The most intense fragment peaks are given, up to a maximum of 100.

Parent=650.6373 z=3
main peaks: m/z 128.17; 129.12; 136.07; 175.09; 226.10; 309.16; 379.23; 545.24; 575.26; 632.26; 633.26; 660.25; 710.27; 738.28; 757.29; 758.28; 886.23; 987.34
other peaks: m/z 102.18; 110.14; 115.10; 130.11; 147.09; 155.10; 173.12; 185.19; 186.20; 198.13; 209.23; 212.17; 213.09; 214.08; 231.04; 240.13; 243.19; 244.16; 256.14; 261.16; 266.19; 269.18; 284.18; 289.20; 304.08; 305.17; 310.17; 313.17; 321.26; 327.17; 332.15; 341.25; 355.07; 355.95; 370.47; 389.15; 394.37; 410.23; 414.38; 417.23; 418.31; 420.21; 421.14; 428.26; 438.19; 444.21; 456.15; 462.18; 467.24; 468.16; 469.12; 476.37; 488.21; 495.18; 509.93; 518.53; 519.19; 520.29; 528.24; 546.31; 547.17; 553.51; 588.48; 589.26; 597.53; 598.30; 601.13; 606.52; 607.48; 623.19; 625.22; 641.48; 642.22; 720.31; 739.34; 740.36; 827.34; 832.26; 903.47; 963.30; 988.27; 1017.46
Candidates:
  DKW[Dioxidation]LYPQTEPDQQNR (90%)
PTMs: dioxidation on W3; Chemical formula: C84H124N24O30; Intensity explained: 47%; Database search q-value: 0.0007; Protein match: Uncharacterized protein (SPN3US_0029, G5DEC2); Species: Salmonella phage
Fragment assignments: Y immonium at 136.07; y1+ at 175.09; b2-H2O+ at 226.10; b2+ at 244.16; y2+ at 289.20; y6++ at 379.23; y3+ at 417.23; b3+ at 462.18; y4-NH3+ at 528.24; y4+ at 545.24; y4+ M+1 at 546.31; b4+ at 575.26; y5-H2O+ at 642.22; y5+ at 660.25; a5+ at 710.27; b5-H2O+ at 720.31; b5+ at 738.28; y6+ at 757.29; y6+ M+1 at 758.28; y7+ at 886.23; y8+ at 987.34; y8+ M+1 at 988.27

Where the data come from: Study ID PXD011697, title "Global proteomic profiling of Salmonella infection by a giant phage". The sample analysed here came from Salmonella phage SPN3US. Sample details: material: cells; medium: M9CA medium with glucose. Proteins were subjected to digestion with trypsin. For these measurements the instrument was Orbitrap Fusion Lumos. Fragment m/z values are accurate only to about 0.5.